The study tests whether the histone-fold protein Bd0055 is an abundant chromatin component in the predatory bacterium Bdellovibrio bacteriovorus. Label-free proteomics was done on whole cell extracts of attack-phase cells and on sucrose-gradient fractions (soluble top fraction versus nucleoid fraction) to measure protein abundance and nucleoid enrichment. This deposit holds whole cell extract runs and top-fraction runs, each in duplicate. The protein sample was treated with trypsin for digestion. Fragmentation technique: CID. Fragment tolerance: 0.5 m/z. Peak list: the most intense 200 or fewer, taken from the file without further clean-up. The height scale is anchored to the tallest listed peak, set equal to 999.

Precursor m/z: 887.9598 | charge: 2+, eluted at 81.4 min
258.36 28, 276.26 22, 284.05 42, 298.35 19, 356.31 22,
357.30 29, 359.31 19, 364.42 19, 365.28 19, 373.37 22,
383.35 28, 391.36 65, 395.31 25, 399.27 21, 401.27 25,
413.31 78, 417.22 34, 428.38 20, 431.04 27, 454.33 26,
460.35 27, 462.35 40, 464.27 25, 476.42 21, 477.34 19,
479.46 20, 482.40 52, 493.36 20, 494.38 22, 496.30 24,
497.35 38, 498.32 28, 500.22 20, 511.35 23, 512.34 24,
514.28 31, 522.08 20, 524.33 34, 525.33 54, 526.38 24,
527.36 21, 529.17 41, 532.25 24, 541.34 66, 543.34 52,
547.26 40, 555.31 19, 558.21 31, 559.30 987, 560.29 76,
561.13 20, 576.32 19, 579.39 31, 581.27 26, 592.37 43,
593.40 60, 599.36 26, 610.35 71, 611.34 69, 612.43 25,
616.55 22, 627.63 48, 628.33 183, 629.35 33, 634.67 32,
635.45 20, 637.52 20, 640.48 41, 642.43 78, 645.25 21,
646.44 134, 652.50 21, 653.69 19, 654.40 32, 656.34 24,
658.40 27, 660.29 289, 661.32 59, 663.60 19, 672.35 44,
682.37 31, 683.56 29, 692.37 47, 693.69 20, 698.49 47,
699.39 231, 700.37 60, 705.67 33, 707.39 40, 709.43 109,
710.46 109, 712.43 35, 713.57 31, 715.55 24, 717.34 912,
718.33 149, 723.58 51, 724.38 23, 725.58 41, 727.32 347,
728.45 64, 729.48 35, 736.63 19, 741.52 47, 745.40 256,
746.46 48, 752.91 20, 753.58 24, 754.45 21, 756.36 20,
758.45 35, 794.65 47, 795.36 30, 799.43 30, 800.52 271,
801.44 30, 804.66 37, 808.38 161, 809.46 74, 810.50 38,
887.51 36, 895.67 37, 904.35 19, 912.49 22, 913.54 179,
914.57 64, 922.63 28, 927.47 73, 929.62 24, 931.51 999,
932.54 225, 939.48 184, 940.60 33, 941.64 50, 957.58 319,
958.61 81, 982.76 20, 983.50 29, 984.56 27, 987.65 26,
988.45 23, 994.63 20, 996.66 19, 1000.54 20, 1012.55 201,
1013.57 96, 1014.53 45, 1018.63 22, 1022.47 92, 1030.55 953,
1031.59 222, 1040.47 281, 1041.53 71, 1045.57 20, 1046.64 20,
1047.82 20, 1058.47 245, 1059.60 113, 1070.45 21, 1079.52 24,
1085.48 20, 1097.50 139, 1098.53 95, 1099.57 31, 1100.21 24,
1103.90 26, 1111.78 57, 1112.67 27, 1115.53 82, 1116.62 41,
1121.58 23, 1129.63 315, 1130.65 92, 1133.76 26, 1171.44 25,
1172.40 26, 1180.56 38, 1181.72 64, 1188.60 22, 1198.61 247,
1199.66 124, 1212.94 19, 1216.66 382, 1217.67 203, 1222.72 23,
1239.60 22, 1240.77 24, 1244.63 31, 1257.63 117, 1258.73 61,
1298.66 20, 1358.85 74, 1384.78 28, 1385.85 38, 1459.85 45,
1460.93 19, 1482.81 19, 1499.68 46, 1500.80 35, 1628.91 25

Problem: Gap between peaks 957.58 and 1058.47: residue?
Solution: A gap of 100.89 fits threonine (T), residue mass 101.05.

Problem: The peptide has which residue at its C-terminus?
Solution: Lysine (K).

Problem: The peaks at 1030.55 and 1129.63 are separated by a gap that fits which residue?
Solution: Measured gap 99.08 versus residue mass 99.07: a match to valine (V).

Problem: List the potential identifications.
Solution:
#1 VSETTQVVLTGTPADEK: very high, 99%

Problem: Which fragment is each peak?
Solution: y2 276.26, y5 559.30, y6 660.29, y7 717.34, y9 931.51, y10 1030.55, y11 1129.63, y12 1257.63, y14 1459.85, b4 417.22, b6 646.44, b7 745.40, b9 957.58, b10 1058.47, b11 1115.53, b12 1216.66, b14 1384.78, b15 1499.68, b16 1628.91, y7-H2O 699.39, y9-H2O 913.54, y10-H2O 1012.55, b4-H2O 399.27, b5-H2O 500.22, b6-H2O 628.33, b7-H2O 727.32, b9-H2O 939.48, b12-H2O 1198.61, y5 iso1 560.29, y6 iso1 661.32, y7 iso1 718.33, b7 iso1 746.46, y9-H2O iso1 914.57, y9 iso1 932.54, b9 iso1 958.61, y10 iso1 1031.59, b10 iso1 1059.60, b11 iso1 1116.62, y11 iso1 1130.65, b12 iso1 1217.67, y12 iso1 1258.73, y14 iso1 1460.93, b15 iso1 1500.80

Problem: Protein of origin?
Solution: Uncharacterized protein (B9G79_14995, A0A1Z3NBF7, Bdellovibrio bacteriovorus), residues 199 to 215.

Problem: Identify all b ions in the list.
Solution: b4, b6, b7, b9, b10, b11, b12, b14, b15 and b16.

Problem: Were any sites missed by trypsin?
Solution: No missed sites.

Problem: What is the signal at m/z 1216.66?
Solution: That peak, m/z 1216.66, is b12: the first 12 residues (VSETTQVVLTGT), charge 1+.